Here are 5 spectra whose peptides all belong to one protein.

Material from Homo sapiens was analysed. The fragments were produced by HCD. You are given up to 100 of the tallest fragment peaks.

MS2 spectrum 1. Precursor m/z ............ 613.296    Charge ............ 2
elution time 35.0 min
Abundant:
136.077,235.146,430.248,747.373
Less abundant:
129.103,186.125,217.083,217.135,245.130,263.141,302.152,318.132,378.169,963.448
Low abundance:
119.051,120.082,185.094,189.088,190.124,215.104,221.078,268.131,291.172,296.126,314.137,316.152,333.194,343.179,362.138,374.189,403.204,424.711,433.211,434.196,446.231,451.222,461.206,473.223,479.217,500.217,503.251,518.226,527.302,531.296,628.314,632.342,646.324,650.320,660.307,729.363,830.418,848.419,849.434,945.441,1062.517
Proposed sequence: YVDTPFGKPSD
Estimated confidence: firm, 99%
Labelled peaks:
immonium F	120.082
immonium Y	136.077
internal PS	185.094
internal GK	186.125
internal DT-CO	189.088
internal VD	215.104
internal DT	217.083
y(2)	221.078
a(2)	235.146
b(2)-H2O	245.130
b(2)	263.141
internal DTP-H2O	296.126
internal PFG	302.152
internal DTP	314.137
internal VDT	316.152
y(3)	318.132
internal FGK	333.194
y(7)^2	374.189
b(3)	378.169
y(8)^2	424.711
internal PFGK	430.248
y(4)	446.231
a(4)	451.222
b(4)-H2O	461.206
y(9)-H2O^2	473.223
b(4)	479.217
y(5)	503.251
internal PFGKP	527.302
y(6)	650.320
y(7)-H2O	729.363
y(7)	747.373
y(8)-H2O	830.418
y(8)	848.419
y(9)-H2O	945.441
y(9)	963.448
y(10)	1062.517

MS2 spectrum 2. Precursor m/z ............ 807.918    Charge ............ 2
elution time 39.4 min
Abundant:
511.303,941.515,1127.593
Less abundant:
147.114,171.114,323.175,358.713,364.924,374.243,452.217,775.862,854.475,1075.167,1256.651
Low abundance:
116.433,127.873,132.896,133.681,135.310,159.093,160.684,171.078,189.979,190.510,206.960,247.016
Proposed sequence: IGSTEWSETLHNLK
Estimated confidence: firm, 99%
Labelled peaks:
y(1)	147.114
immonium W	159.093
b(2)	171.114
y(3)	374.243
y(4)	511.303
y(7)	854.475
y(8)	941.515
y(9)	1127.593

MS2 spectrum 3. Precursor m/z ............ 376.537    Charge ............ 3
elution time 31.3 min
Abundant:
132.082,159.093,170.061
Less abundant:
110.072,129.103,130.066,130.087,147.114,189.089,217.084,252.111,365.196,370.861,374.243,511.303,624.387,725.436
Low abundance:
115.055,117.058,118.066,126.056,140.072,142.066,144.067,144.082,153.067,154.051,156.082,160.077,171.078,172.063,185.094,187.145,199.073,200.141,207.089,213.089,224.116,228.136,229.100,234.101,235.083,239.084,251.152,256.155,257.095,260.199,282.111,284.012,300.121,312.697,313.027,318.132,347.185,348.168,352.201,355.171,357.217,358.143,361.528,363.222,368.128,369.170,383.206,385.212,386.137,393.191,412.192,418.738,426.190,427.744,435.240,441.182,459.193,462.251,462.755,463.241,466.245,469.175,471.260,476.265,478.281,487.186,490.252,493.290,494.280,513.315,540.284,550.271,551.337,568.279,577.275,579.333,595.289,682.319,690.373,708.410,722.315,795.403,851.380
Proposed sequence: WSETLHNLK
Estimated confidence: firm, 99%
Labelled peaks:
immonium H	110.072
y(1)-H2O	129.103
y(1)-NH3	130.087
y(1)	147.114
immonium W	159.093
y(4)^2	256.155
y(2)	260.199
internal SET-H2O	300.121
y(5)^2	312.697
internal SET	318.132
internal TLH	352.201
y(3)-NH3	357.217
y(6)^2	363.222
internal LHN	365.196
p-NH3^3	370.861
y(3)	374.243
y(7)-H2O^2	418.738
b(7)-NH3^2	426.190
y(7)^2	427.744
y(8)-H2O^2	462.251
internal TLHN	466.245
y(8)^2	471.260
internal LHNL	478.281
y(4)-H2O	493.290
y(4)-NH3	494.280
y(4)	511.303
y(5)	624.387
y(6)-NH3	708.410
y(6)	725.436
b(7)-NH3	851.380

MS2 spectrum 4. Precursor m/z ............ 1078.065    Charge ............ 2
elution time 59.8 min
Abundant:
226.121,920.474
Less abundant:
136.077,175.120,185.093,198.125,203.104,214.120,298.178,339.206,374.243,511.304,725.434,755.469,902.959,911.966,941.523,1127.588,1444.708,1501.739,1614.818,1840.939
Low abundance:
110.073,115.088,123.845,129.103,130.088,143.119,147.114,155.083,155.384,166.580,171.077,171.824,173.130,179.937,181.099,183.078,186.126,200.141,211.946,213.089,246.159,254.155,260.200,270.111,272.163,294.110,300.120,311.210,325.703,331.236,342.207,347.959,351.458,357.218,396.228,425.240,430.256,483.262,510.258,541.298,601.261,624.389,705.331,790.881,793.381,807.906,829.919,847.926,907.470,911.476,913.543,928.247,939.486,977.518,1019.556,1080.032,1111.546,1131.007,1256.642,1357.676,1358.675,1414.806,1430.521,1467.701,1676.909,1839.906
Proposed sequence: TTIPQIGSTEWSETLHNLK
Estimated confidence: firm, 99%
Labelled peaks:
immonium H	110.073
y(1)-H2O	129.103
y(1)-NH3	130.088
y(1)	147.114
b(2)-H2O	185.093
internal PQ-CO	198.125
b(2)	203.104
internal PQ	226.121
y(2)	260.200
b(3)-H2O	298.178
internal IPQ	339.206
y(3)-NH3	357.218
y(3)	374.243
internal PQIG	396.228
internal PQIGS	483.262
y(4)	511.304
b(5)	541.298
y(5)	624.389
y(6)	725.434
y(14)^2	807.906
y(16)-H2O^2	911.476
y(16)-NH3^2	911.966
y(16)^2	920.474
y(8)	941.523
y(9)	1127.588
y(10)	1256.642
y(11)	1357.676
y(11) 13C	1358.675
y(12)	1444.708
y(13)	1501.739
y(14)	1614.818
y(16)	1839.906

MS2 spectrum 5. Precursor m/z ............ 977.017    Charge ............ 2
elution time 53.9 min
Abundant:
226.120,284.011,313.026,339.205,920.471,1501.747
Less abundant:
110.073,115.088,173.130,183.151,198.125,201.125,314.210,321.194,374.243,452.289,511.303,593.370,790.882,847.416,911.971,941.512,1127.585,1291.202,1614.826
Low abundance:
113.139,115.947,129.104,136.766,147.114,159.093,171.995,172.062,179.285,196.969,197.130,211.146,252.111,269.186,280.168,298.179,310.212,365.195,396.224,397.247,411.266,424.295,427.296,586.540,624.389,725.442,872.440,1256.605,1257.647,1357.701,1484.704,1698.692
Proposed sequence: IPQIGSTEWSETLHNLK
Estimated confidence: firm, 99%
Labelled peaks:
immonium H	110.073
y(1)-H2O	129.104
y(1)	147.114
immonium W	159.093
a(2)	183.151
internal PQ-CO	198.125
b(2)	211.146
internal PQ	226.120
internal HN	252.111
b(3)-H2O	321.194
b(3)	339.205
internal LHN	365.195
y(3)	374.243
internal PQIG	396.224
a(4)	424.295
b(4)	452.289
y(4)	511.303
y(5)	624.389
y(6)	725.442
b(15)^2	847.416
y(16)-NH3^2	911.971
y(16)^2	920.471
y(8)	941.512
y(9)	1127.585
y(11)	1357.701
y(13)-NH3	1484.704
y(13)	1501.747
y(14)	1614.826

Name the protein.
S-methyl-5'-thioadenosine phosphorylase (MTAP, Q13126).

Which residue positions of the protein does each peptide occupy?
YVDTPFGKPSD (33-43), TTIPQIGSTEWSETLHNLK (253-271), IPQIGSTEWSETLHNLK (255-271), IGSTEWSETLHNLK (258-271), WSETLHNLK (263-271).

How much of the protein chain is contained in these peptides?
30 of 283 amino acid residues (11%).